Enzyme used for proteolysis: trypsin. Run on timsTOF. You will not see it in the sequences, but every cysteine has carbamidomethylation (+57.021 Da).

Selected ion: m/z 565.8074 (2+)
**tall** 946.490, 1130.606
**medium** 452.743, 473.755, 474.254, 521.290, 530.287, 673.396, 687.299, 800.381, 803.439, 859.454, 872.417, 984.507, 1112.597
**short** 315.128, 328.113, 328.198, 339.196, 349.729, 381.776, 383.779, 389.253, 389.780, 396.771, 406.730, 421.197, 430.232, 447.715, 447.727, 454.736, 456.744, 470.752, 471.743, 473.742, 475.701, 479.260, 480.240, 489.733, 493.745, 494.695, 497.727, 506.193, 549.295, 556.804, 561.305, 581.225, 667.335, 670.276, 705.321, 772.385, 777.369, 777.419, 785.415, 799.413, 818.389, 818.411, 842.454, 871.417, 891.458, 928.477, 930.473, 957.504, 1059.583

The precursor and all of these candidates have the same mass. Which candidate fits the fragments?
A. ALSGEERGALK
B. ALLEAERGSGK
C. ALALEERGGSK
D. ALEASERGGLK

A fits best.

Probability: 0.99
What each peak is: {"y6": 673.40, "y8": 859.45, "y8^2+": 430.23, "y9": 946.49, "y9^2+": 473.76, "y10": 1059.58, "y10^2+": 530.29, "b8": 800.38, "b9": 871.42, "b10": 984.51, "y6-H2O^2+": 328.20, "y7-NH3": 785.42, "y9-H2O": 928.48, "y10-H2O^2+": 521.29, "a8": 772.39, "prec-H2O^2+": 556.80, "prec": 1130.61, "y9^2+ M+1": 474.25}